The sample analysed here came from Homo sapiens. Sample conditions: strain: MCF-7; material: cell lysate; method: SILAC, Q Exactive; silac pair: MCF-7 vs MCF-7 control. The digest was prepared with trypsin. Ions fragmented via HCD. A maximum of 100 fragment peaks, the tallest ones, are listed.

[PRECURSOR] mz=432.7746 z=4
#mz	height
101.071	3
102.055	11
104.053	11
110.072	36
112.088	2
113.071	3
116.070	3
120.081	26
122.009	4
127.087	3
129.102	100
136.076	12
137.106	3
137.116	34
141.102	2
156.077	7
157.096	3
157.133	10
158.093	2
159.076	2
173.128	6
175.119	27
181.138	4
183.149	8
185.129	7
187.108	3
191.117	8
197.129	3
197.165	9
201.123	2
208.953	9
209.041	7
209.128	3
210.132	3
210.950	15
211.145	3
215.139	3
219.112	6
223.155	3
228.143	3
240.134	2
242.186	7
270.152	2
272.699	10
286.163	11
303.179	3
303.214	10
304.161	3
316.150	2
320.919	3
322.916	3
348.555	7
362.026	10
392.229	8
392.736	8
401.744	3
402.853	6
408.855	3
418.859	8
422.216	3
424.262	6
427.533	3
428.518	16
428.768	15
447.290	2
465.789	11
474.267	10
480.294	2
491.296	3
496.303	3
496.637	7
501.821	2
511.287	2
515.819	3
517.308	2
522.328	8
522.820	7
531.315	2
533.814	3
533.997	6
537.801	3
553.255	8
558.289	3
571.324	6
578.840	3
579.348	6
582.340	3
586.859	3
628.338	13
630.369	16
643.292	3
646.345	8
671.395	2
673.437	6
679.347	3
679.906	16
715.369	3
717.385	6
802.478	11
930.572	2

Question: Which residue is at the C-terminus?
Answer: Arginine, R.

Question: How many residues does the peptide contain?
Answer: 14 amino acid residues.

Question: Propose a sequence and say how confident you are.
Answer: KLKVSELKEELKKR (0.99)

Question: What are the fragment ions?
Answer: y1 = 175.119, y2 = 303.214, y4^2 = 272.699, y5 = 673.437, y6 = 802.478, y6^2 = 401.744, y7 = 930.572, y7^2 = 465.789, y8^2 = 522.328, y8^3 = 348.555, y9^2 = 586.859, y10^2 = 630.369, y11^2 = 679.906, y12^3 = 496.303, y13^3 = 533.997, b2 = 242.186, y1-17 = 158.093, y6-18^2 = 392.736, y11-17^2 = 671.395, precursor-17^4 = 428.518, internal VSE = 316.150, imm. E = 102.055, imm. R-17 = 112.088, precursor-17^4 M+1 = 428.768

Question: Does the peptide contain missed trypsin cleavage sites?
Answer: 5 in total, after K1, K3, K8, K12 and K13.